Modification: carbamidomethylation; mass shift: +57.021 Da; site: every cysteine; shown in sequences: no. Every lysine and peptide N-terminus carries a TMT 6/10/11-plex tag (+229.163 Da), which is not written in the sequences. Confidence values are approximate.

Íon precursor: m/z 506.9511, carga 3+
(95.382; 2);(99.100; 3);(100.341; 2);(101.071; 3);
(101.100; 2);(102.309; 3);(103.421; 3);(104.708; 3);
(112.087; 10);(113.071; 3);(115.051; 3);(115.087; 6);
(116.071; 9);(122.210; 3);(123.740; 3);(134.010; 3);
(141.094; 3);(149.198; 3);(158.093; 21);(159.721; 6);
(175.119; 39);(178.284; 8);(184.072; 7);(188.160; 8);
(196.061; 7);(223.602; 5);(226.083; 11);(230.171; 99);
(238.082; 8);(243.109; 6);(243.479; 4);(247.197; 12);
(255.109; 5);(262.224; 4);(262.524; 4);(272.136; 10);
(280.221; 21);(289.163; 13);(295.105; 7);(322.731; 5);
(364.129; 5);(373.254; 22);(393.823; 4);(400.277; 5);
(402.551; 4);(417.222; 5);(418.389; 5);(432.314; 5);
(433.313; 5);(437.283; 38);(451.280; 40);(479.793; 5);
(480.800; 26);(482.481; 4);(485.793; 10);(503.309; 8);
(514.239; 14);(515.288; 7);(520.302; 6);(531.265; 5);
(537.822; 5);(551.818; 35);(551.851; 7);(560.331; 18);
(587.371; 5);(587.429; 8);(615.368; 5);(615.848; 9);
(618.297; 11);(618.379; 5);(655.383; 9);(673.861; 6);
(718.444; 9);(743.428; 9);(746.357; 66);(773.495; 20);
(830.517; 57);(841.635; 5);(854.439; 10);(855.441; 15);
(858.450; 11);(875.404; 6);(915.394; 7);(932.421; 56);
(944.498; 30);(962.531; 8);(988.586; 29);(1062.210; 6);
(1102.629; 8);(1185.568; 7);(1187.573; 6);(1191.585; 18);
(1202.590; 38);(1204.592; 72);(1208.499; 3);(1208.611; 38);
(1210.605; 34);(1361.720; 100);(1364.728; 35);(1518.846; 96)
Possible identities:
* KGEGASNQNR: very high, 99%
Molecular formula: C56[13C]8H109N19[15N]2O21
Calculated monoisotopic mass: 1517.8316 Da
Intensity explained: 45%
Protein: Ribosome-binding protein 1 (Rrbp1, Q99PL5)
Location: 732-741
Marked peaks: 175.119 = y1+, 289.163 = y2+, 417.222 = y3+, 531.265 = y4+, 618.297 = y5+, 746.357 = y7+, 875.404 = y8+, 932.421 = y9+, 587.429 = b1+, 322.731 = b2++, 773.495 = b3+, 830.517 = b4+, 451.280 = b5++, 988.586 = b6+, 1102.629 = b7+, 551.818 = b7++, 615.848 = b8++, 158.093 = y1-NH3+, 272.136 = y2-NH3+, 514.239 = y4-NH3+, 915.394 = y9-NH3+, 485.793 = b6-H2O++, 1518.846 = prec+, 101.071 = imm(Q), 112.087 = imm(R-NH3), 230.171 = intact tag

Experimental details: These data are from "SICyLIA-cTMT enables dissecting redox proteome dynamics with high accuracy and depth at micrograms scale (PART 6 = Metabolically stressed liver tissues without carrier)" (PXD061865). Sampled organism(s): Mus musculus. Recorded for this sample: strain: C57BL/6J background; material: liver; tmt channels: wild type and ob/ob mouse livers. Cleavage enzyme: trypsin. Instrument used: Orbitrap Fusion Lumos. Fragment peaks have been charge-reduced to 1+ wherever their charge could be determined.